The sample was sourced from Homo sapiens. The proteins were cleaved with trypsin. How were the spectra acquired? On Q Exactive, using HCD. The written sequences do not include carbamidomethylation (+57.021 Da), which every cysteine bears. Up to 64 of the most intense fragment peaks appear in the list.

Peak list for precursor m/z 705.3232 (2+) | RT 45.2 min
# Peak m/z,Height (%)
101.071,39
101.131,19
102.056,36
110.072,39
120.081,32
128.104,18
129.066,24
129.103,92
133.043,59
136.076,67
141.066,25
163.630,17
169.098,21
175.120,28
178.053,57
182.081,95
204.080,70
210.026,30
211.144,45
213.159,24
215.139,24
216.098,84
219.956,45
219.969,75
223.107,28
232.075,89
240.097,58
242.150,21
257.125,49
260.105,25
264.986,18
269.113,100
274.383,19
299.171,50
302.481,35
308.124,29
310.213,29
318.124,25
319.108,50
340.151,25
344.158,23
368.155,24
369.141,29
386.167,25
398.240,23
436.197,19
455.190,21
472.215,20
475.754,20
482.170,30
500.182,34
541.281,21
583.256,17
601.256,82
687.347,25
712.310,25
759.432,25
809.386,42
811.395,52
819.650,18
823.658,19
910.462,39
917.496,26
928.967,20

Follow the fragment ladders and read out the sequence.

From precursor m/z 705.3232 and charge 2+, the neutral mass comes to 1408.632 Da.

The y-ion series, read from the C-terminus, with a start of 19.018 (water plus a proton):
y1 182.081: +163.063 = Y
y2 269.113: +87.032 = S
y3 340.151: +71.038 = A
y4 500.182: +160.031 = C(+57.02)
y ion 809.386: +309.204 = a stretch of undetermined residues
From the end of the y ladder to the whole peptide (MH+): 600.25 = a stretch of undetermined residues

The b ladder begins at 1.007 (a proton) and is read from the N-terminus:
b2 216.098: +215.091 = perhaps N + T, or Q + S (order unknown)
b3 344.158: +128.060 = Q
b4 472.215: +128.057 = Q
b5 601.256: +129.041 = E
b7 811.395: +210.139 = perhaps L/I + P (order unknown)
b8 910.462: +99.067 = V

These steps get as far as <gap 215.091>QQE<gap 210.139>VCASY, leaving the gaps open.

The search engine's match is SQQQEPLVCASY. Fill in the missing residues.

215.091 = SQ (calculated 215.091)
210.139 = PL (calculated 210.137)
Total: 1408.629 Da calculated, 1408.632 Da from the precursor.

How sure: 99%
Ion assignments: {"269.113": "y2", "182.081": "y1", "216.098": "b2", "601.256": "b5", "136.076": "Y immonium", "133.043": "C(cam) immonium", "811.395": "b7", "319.108": "int(CAS)", "809.386": "y7", "101.071": "Q immonium", "910.462": "b8", "102.056": "E immonium", "500.182": "y4", "482.170": "y4-H2O", "310.213": "int(PLV)", "386.167": "int(QQE)", "340.151": "y3", "368.155": "int(QQE-H2O)", "344.158": "b3", "455.190": "b4-NH3", "541.281": "int(PLVCA)", "472.215": "b4"}